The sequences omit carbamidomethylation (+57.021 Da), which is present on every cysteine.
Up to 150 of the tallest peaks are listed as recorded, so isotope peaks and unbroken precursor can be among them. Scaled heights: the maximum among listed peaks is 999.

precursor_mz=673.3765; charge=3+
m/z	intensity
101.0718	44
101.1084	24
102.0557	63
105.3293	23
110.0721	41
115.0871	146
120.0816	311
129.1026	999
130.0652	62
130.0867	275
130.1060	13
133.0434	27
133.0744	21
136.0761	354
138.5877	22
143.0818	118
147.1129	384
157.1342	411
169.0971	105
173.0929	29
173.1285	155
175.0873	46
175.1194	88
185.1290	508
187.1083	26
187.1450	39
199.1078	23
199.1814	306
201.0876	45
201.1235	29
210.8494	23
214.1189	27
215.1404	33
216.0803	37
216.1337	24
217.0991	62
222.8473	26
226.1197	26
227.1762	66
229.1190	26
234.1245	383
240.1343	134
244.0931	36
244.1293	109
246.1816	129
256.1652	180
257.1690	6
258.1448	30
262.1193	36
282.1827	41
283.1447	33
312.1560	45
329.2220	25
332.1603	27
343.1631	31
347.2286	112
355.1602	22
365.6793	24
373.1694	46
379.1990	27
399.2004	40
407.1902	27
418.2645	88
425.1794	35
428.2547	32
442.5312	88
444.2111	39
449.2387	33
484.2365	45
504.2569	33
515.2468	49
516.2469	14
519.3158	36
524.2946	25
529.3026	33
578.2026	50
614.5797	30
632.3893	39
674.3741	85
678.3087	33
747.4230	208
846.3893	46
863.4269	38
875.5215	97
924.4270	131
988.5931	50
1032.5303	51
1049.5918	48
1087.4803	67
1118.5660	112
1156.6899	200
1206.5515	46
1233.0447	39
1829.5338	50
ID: IAAAEKDYPALKDLTATVK, 0.90
Precursor mass error: -0.9 ppm | Bond coverage: 12 of 18 | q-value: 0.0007 | Neutral mass: 2017.108 Da
Assigned peaks:
y1+	147.1129
y2+	246.1816
y3+	347.2286
y4+	418.2645
y5+	519.3158
y6+	632.3893
y7+	747.4230
y8+	875.5215
y9+	988.5931
y11+	1156.6899
b2+	185.1290
b3+	256.1652
y1-H2O+	129.1026
y1-NH3+	130.0867
y3-H2O+	329.2220
y4-NH3++	201.1235
a2+	157.1342
int(AAA)	214.1189
int(PAL)	282.1827
int(YPA)	332.1603
int(AAAE)	343.1631
int(EKD-H2O)	355.1602
int(EKD)	373.1694
int(KDY)	407.1902
int(AEKD)	444.2111
immonium K	101.1084
immonium E	102.0557
immonium Y	136.0761
y1-H2O+ 13C	130.1060
b3+ 13C	257.1690

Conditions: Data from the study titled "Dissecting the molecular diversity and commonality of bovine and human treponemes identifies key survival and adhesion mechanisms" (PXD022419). The sample: material: cell pellet. Protease: trypsin. Which instrument? Q Exactive.